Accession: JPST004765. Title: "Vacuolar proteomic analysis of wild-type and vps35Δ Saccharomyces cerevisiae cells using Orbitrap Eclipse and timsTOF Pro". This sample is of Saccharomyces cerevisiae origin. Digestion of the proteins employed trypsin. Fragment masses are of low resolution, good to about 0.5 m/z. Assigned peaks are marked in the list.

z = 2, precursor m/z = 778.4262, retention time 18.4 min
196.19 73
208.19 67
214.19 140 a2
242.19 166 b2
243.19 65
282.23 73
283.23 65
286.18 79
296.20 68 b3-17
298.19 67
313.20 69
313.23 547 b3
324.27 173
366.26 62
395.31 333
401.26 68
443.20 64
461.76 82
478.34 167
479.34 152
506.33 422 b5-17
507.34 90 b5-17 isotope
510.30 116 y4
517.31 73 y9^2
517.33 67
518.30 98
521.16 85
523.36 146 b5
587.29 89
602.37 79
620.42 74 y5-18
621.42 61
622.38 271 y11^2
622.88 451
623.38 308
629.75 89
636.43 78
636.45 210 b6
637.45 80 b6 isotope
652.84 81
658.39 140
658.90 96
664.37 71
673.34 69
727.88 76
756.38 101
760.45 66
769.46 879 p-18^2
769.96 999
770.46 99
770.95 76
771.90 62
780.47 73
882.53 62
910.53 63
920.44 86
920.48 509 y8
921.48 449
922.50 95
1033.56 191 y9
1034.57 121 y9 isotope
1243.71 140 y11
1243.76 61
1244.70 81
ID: QIAPILPGQQFTDK
Conf.: weak